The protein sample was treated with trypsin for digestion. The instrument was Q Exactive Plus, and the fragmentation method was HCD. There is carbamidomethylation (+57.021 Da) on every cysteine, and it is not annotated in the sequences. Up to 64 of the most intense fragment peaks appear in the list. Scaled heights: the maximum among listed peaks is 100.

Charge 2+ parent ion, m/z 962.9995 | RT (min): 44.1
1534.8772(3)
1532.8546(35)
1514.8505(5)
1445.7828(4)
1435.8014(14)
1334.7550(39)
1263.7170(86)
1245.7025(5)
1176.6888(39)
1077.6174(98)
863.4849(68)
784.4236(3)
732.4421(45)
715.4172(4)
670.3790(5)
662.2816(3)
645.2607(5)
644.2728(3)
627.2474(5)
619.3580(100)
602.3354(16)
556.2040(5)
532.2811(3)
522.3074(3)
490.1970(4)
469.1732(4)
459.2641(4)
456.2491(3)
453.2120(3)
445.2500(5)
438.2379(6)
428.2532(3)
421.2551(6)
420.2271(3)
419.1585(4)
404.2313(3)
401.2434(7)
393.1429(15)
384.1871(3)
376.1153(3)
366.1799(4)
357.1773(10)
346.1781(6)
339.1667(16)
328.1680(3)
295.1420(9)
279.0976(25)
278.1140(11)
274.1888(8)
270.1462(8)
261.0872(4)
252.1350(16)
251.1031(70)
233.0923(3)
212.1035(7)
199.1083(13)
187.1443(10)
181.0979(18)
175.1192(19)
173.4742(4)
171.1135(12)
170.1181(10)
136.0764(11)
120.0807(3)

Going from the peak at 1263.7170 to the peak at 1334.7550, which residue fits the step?
The gap amounts to 71.0380; the matching residue is alanine (A) at residue mass 71.0371.

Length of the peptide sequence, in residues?
It contains 16 residues.

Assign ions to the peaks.
175.1192,y(1) +R
274.1888,y(2) +V
421.2551,y(3) +F
522.3074,y(4) +T
619.3580,y(5) +P
732.4421,y(6) +L
863.4849,y(7) +M
1077.6174,y(8) +K[+86.0368]
1176.6888,y(9) +V
1263.7170,y(10) +S
1334.7550,y(11) +A
1435.8014,y(12) +T
1532.8546,y(13) +P
279.0976,b(2) +DY
393.1429,b(3) +N
490.1970,b(4) +P
662.2816,b(6) +TA
404.2313,y(3)-NH3
602.3354,y(5)-NH3
715.4172,y(6)-NH3
1245.7025,y(10)-H2O
1514.8505,y(13)-H2O
261.0872,b(2)-H2O
376.1153,b(3)-NH3
644.2728,b(6)-H2O
645.2607,b(6)-NH3
251.1031,a(2)
171.1135,int. PT-CO
181.0979,int. PT-H2O
199.1083,int. PT
212.1035,int. NP
252.1350,int. PTA-H2O
270.1462,int. PTA
278.1140,int. YN
346.1781,int. K[+86.0368]M
357.1773,int. PTAS
384.1871,int. NPTA
401.2434,int. SVK[+86.0368]
445.2500,int. VK[+86.0368]M
456.2491,int. PTASV
459.2641,int. K[+86.0368]ML
532.2811,int. SVK[+86.0368]M
670.3790,int. PTASVK[+86.0368]
120.0807,imm(F)
136.0764,imm(Y)

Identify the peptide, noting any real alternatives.
DYNPTASVK[+86.0368]MLPTFVR - 90%

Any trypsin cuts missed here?
Missed cleavages: none.

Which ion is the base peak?
The annotation at m/z 619.3580 is y(5), which stands for the last 5 residues (PTFVR), charge 1+.

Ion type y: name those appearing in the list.
y1, y2, y3, y4, y5, y6, y7, y8, y9, y10, y11, y12 and y13.